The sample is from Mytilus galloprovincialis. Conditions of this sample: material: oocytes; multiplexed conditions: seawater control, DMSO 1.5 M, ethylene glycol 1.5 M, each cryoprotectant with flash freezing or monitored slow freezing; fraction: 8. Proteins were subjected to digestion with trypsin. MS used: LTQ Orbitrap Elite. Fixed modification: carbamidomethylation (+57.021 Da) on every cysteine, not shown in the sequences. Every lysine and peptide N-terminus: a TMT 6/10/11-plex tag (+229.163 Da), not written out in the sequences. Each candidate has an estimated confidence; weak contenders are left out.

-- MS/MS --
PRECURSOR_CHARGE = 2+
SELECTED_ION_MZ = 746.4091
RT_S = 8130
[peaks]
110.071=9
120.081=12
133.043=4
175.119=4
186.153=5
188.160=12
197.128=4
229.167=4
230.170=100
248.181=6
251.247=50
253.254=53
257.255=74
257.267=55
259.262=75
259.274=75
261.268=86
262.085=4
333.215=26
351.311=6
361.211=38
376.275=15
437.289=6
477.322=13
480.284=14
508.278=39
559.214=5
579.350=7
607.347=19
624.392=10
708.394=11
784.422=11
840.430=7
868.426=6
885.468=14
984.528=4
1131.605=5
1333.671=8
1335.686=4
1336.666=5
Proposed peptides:
* MFVTCFTK [near certain]
Modified residues: only the fixed ones; Chemical formula: C63[13C]8H112N12[15N]2O16S2; Share of listed intensity explained: 39%; Cleavages seen: 7 of 7; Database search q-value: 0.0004; Taxon: Mytilus galloprovincialis; Order not fixed by the main ion series: none
Ion assignments: 376.275 is y1, 477.322 is y2, 624.392 is y3, 784.422 is y4, 885.468 is y5, 1131.605 is y7, 361.211 is b1, 508.278 is b2, 607.347 is b3, 708.394 is b4, 868.426 is b5, 333.215 is a1, 480.284 is a2, 579.350 is a3, 840.430 is a5, 120.081 is immonium F, 133.043 is immonium C(cam), 230.170 is tag ion